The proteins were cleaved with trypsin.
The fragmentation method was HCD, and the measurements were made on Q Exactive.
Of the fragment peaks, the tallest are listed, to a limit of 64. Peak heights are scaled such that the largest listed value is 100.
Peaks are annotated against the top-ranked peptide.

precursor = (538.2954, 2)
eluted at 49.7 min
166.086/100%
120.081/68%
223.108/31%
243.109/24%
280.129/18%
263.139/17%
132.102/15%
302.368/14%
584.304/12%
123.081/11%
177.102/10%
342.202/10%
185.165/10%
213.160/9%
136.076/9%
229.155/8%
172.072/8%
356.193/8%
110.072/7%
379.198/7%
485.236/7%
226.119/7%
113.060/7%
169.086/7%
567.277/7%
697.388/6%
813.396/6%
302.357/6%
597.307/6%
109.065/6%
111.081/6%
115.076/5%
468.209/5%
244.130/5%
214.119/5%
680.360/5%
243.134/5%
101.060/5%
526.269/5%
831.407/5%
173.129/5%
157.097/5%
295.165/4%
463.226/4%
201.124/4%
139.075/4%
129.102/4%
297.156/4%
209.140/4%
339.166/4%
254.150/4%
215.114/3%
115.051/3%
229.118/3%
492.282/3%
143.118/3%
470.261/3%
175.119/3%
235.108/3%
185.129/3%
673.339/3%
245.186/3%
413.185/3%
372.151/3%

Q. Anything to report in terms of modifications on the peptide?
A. No modification to report.

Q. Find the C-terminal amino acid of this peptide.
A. Phenylalanine, F.

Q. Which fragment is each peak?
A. 115.051 int GG, 120.081 Imm-F, 129.102 int VG-CO, 157.097 int VG, 166.086 y(1), 172.072 b(2), 185.129 int AI, 185.165 int VL-CO, 201.124 int EV-CO, 213.160 int VL, 214.119 int VGG, 215.114 a(3), 223.108 y(2), 229.118 int EV, 243.109 b(3), 243.134 int IE, 280.129 y(3), 339.166 b(4)-NH3, 342.202 int IEV, 356.193 b(4), 379.198 y(4), 468.209 b(5)-NH3, 485.236 b(5), 492.282 y(5), 567.277 b(6)-NH3, 584.304 b(6), 680.360 b(7)-NH3, 697.388 b(7)

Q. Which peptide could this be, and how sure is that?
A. NGAIEVLVGGF
ID confidence: 0.99

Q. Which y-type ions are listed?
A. y1, y2, y3, y4 and y5.

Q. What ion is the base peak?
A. The peak at m/z 166.086 comes from y(1), that is, the last residue (F), charge 1+.

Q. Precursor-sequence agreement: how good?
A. A theoretical m/z of 538.2928 puts the error at +4.9 ppm.